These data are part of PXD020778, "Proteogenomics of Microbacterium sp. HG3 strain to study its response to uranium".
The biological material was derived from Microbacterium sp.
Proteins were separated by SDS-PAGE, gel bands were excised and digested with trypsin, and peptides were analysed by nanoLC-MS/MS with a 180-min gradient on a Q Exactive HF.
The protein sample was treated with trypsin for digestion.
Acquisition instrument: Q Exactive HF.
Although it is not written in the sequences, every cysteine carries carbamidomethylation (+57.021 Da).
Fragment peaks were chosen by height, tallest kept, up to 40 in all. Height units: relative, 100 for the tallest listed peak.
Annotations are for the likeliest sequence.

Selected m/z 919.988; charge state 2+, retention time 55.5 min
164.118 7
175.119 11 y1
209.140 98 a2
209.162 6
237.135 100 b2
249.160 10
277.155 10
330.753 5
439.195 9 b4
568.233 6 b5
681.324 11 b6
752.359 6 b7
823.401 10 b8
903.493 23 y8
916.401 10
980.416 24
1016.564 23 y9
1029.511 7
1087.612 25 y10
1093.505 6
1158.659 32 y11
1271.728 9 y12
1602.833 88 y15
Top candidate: HVSDELAAIEEAGLTKR 99%
Order taken from the database: H1-V2, S3-D4, E10-K16